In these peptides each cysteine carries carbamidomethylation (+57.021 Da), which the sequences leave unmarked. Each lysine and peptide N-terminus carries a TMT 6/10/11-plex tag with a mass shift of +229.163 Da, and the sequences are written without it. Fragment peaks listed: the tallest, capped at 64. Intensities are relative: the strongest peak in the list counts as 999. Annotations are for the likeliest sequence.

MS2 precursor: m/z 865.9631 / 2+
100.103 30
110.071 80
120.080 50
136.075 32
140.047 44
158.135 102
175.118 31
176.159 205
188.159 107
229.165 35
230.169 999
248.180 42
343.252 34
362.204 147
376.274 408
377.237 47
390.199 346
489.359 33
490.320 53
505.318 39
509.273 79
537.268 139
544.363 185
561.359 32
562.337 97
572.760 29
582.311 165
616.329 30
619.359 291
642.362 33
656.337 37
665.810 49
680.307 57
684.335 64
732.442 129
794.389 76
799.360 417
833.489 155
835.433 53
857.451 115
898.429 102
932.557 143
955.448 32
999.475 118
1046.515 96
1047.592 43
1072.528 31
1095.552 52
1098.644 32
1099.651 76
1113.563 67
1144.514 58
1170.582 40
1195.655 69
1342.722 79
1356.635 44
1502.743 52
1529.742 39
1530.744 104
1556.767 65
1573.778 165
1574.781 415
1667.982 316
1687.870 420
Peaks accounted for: 376.274 (y1+ +K) | 505.318 (y2+ +E) | 562.337 (y3+ +G) | 619.359 (y4+ +G) | 732.442 (y5+ +I) | 833.489 (y6+ +T) | 932.557 (y7+ +V) | 1047.592 (y8+ +D) | 390.199 (b1+ +C) | 537.268 (b2+ +F) | 684.335 (b3+ +F) | 799.360 (b4+ +D) | 898.429 (b5+ +V) | 999.475 (b6+ +T) | 362.204 (a1+) | 509.273 (a2+) | 656.337 (a3+) | 857.451 (parent-NH3++) | 120.080 (imm(F)) | 230.169 (whole tag)
Peptide matches:
1. CFFDVTIGGEK: 99%
Mass error: +0.1 ppm; Share of listed intensity explained: 51%; Bond coverage: 10 of 10; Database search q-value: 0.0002; Protein match: Peptidyl-prolyl cis-trans isomerase D (NEMVEDRAFT_v1g103092, A7S3C4); Residues: 18-28; Organism: Nematostella vectensis; Measured neutral mass: 1729.912 Da

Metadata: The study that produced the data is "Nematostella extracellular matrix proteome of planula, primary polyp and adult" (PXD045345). The sample analysed here came from Nematostella vectensis. Recorded for this sample: material: decellularized mesoglea (extracellular matrix). The sample was digested using trypsin. Recorded on Q Exactive.